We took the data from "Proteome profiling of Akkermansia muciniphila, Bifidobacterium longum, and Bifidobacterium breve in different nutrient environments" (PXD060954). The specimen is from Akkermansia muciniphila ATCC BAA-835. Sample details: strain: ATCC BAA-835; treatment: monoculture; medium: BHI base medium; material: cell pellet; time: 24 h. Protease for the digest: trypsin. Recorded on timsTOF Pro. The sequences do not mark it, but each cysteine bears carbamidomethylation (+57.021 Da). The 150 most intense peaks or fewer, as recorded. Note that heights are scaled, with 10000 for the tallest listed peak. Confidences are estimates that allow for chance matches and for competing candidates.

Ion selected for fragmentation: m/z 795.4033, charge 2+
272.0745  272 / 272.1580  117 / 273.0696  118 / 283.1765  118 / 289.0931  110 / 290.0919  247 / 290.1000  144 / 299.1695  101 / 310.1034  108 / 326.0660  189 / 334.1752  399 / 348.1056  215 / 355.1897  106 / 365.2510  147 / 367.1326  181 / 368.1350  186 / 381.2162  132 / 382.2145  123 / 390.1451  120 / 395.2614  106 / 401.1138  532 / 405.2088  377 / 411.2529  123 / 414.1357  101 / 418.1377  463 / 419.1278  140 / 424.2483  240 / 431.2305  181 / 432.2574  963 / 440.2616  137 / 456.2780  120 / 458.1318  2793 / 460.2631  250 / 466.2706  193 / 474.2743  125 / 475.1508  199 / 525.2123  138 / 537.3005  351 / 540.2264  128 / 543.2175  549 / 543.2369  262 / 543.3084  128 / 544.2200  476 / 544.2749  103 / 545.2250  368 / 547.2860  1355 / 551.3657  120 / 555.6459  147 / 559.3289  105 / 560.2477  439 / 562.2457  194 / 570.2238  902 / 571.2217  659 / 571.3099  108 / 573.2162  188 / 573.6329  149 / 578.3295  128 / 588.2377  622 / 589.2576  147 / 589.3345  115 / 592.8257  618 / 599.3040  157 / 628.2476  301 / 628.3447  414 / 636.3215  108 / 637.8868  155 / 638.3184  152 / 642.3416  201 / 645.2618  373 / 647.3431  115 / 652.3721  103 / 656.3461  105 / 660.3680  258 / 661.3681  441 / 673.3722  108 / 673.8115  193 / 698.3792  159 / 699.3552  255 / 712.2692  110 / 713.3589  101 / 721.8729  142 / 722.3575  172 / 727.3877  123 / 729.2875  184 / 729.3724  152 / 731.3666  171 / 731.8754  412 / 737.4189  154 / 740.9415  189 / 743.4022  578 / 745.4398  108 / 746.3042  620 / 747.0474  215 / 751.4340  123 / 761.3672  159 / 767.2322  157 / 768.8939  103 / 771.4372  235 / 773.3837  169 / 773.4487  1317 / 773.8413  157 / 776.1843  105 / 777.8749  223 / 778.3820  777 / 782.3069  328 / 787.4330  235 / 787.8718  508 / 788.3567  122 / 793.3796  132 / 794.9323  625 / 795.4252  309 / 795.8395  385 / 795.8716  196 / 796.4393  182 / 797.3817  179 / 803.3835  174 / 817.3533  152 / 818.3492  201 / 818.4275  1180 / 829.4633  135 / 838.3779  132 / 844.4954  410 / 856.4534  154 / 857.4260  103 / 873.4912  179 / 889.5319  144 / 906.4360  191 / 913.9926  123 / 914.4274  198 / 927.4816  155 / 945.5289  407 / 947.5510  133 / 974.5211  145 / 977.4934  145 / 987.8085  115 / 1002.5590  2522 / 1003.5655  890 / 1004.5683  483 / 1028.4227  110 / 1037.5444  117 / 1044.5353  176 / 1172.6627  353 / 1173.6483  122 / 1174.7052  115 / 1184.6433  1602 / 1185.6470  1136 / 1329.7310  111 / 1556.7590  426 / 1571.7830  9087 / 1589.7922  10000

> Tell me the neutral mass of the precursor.
The value is 1588.792 Da, the product of (m/z − 1.00728) and 2.

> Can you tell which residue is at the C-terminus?
Lysine, K.

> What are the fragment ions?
{"272.0745": "b2-NH3", "272.1580": "int(IGT)", "289.0931": "b2", "390.1451": "a3", "401.1138": "b3-NH3", "418.1377": "b3", "432.2574": "y3", "458.1318": "b4-NH3", "475.1508": "b4", "547.2860": "y4", "560.2477": "a5", "570.2238": "b5-H2O", "571.2217": "b5-H2O isotope", "578.3295": "y11-NH3++", "588.2377": "b5", "628.2476": "b6-NH3", "642.3416": "y12-H2O++", "645.2618": "b6", "660.3680": "y5", "722.3575": "y13-H2O++", "729.2875": "b7-NH3", "731.3666": "y13++", "746.3042": "b7", "773.4487": "y6", "817.3533": "b8", "844.4954": "y7", "945.5289": "y8", "1002.5590": "y9", "1003.5655": "y9 isotope", "1004.5683": "y9 2nd isotope", "1172.6627": "y11", "1589.7922": "p"}

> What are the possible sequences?
QCEGIGTALLDWVK
ID confidence: secure, 99%

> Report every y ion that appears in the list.
y3, y4, y5, y6, y7, y8, y9, y11 and y13.

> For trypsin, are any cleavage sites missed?
No, none.

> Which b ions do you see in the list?
b2, b3, b4, b5, b6, b7 and b8.

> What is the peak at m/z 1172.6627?
The peak at m/z 1172.6627 is assigned to y11, which represents the last 11 residues (GIGTALLDWVK), charge 1+.